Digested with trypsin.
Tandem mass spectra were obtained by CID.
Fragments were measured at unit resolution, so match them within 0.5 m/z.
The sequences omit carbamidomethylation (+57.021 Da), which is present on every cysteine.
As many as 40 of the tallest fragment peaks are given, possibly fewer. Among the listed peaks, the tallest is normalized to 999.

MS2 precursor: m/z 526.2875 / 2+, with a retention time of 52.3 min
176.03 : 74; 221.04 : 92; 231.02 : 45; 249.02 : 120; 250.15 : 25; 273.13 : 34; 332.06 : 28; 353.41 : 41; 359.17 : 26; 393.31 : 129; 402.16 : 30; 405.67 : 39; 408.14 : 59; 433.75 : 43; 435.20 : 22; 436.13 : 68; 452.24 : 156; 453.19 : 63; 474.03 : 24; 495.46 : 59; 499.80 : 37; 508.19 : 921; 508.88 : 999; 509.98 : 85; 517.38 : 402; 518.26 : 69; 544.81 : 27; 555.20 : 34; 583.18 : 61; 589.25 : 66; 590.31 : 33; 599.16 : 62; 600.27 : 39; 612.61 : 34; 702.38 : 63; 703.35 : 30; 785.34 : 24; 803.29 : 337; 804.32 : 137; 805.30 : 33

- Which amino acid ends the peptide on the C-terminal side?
  Lysine [K].

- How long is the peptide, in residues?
  Number of residues: 9.

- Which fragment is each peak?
  y3 +VLK 359.17, y5 +DD 589.25, y6 +I 702.38, y7 +T 803.29, y7^2 402.16, b2 +FT 249.02, y7-H2O 785.34, y7-H2O^2 393.31, b2-H2O 231.02, b3-H2O 332.06, a2 221.04, a4 435.20, parent-H2O^2 517.38, y5 M+1 590.31, y6 M+1 703.35, y7 M+1 804.32

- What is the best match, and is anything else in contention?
    FTTIDDVLK	near certain